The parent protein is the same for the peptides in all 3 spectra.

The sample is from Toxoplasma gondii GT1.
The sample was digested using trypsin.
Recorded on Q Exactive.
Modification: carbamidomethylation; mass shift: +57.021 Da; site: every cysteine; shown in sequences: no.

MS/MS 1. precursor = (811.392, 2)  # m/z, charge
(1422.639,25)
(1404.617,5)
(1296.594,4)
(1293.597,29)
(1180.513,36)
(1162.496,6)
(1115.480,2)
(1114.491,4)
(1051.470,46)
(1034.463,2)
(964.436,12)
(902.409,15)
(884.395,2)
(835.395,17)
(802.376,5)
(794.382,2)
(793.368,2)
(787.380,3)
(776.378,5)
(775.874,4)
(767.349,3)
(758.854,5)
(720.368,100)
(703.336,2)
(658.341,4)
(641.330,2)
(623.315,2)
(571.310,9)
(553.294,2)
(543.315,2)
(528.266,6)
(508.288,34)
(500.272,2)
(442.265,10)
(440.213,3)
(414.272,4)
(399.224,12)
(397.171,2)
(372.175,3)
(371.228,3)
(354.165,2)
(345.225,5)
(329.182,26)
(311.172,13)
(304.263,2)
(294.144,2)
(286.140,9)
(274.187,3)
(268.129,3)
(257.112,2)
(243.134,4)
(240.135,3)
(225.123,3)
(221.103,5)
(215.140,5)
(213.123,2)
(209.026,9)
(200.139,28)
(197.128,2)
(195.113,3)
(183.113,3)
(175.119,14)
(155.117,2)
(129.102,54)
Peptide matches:
1) AKELESEDPDYAVR (very strong, 99%)
Fragment matches: 175.119 y1 +R, 274.187 y2 +V, 345.225 y3 +A, 508.288 y4 +Y, 623.315 y5 +D, 720.368 y6 +P, 835.395 y7 +D, 964.436 y8 +E, 1051.470 y9 +S, 1180.513 y10 +E, 1293.597 y11 +L, 1422.639 y12 +E, 775.874 y13^2+ +K, 200.139 b2 +AK, 329.182 b3 +E, 442.265 b4 +L, 571.310 b5 +E, 658.341 b6 +S, 787.380 b7 +E, 902.409 b8 +D, 1114.491 b10 +PD, 703.336 y6-NH3, 1162.496 y10-H2O, 1404.617 y12-H2O, 183.113 b2-NH3, 311.172 b3-H2O, 553.294 b5-H2O, 884.395 b8-H2O, 414.272 a4, 543.315 a5, 802.376 p-H2O^2+, 215.140 int. EL-CO, 225.123 int. EL-H2O, 243.134 int. EL, 354.165 int. ELE-H2O, 371.228 int. KEL, 372.175 int. ELE, 500.272 int. KELE, 776.378 y13^2+ iso1

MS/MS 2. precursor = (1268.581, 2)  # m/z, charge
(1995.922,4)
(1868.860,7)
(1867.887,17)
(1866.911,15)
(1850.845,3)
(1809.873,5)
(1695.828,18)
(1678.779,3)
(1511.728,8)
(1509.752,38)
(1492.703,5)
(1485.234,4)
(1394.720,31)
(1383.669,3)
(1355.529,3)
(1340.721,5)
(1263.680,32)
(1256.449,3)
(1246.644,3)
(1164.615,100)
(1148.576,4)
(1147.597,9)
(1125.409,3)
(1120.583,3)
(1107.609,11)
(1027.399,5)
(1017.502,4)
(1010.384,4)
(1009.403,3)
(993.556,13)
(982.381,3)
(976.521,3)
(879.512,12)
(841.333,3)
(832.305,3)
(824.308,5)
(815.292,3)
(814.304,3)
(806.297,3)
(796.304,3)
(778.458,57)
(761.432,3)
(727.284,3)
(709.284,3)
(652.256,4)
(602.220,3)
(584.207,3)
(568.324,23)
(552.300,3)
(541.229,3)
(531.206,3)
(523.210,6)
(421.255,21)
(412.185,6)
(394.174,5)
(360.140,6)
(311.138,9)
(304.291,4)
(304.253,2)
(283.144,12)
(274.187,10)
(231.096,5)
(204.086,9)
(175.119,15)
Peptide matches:
1) FYTEEGNWDMVGNNTPIFFVR (very strong, 99%)
Fragment matches: 175.119 y1 +R, 274.187 y2 +V, 421.255 y3 +F, 568.324 y4 +F, 778.458 y6 +PI, 879.512 y7 +T, 993.556 y8 +N, 1164.615 y10 +GN, 1263.680 y11 +V, 1394.720 y12 +M, 1509.752 y13 +D, 1695.828 y14 +W, 1809.873 y15 +N, 1866.911 y16 +G, 1995.922 y17 +E, 311.138 b2 +FY, 412.185 b3 +T, 541.229 b4 +E, 727.284 b6 +EG, 841.333 b7 +N, 761.432 y6-NH3, 976.521 y8-NH3, 1147.597 y10-NH3, 1246.644 y11-NH3, 394.174 b3-H2O, 523.210 b4-H2O, 652.256 b5-H2O, 709.284 b6-H2O, 824.308 b7-NH3, 1009.403 b8-H2O, 1010.384 b8-NH3, 1125.409 b9-NH3, 1256.449 b10-NH3, 1355.529 b11-NH3, 283.144 a2, 231.096 int. TE, 360.140 int. TEE

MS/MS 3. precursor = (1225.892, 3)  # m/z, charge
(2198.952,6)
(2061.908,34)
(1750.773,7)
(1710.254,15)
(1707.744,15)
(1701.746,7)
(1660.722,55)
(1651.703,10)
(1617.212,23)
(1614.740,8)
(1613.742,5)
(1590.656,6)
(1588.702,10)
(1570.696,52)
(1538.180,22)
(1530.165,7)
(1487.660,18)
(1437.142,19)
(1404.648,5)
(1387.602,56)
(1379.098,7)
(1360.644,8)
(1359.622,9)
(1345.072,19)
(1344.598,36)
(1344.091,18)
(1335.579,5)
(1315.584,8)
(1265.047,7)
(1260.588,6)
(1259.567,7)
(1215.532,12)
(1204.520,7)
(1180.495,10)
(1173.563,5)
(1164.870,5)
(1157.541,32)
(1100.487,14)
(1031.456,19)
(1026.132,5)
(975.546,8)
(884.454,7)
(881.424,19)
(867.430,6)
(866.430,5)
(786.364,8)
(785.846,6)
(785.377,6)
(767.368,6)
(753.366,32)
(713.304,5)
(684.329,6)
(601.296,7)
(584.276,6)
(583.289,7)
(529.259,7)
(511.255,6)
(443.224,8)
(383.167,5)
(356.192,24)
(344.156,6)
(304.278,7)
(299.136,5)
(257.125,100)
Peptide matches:
1) NAAVSGTTTVSGTVACHPQEHPNSDFEQPGNFYR (very strong, 99%)
Fragment matches: 753.366 y6, 881.424 y7 +Q, 1157.541 y9 +FE, 1359.622 y11 +SD, 1570.696 y13 +PN, 785.846 y13^2+, 1707.744 y14 +H, 2061.908 y17 +PQE, 1031.456 y17^2+, 2198.952 y18 +H, 1215.532 y20^2+ +AC, 1265.047 y21^2+ +V, 1315.584 y22^2+ +T, 1344.091 y23^2+ +G, 1387.602 y24^2+ +S, 1437.142 y25^2+ +V, 1487.660 y26^2+ +T, 1538.180 y27^2+ +T, 1588.702 y28^2+ +T, 1617.212 y29^2+ +G, 1660.722 y30^2+ +S, 1710.254 y31^2+ +V, 257.125 b3 +NAA, 356.192 b4 +V, 443.224 b5 +S, 601.296 b7 +GT, 1614.740 b17, 1335.579 y23-NH3^2+, 1379.098 y24-NH3^2+, 1651.703 y30-H2O^2+, 1701.746 y31-NH3^2+, 583.289 b7-H2O, 584.276 b7-NH3, 684.329 b8-H2O, 785.377 b9-H2O, 786.364 b9-NH3, 884.454 b10-H2O, 1530.165 b30-H2O^2+, 299.136 int. PNS, 1344.598 y23^2+ iso1

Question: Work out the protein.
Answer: Peroxisomal catalase (Q9XZD5).

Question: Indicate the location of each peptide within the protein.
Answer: FYTEEGNWDMVGNNTPIFFVR (125-145), AKELESEDPDYAVR (239-252), NAAVSGTTTVSGTVACHPQEHPNSDFEQPGNFYR (408-441).

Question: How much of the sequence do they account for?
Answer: covered=69; length=502 residues; coverage=14%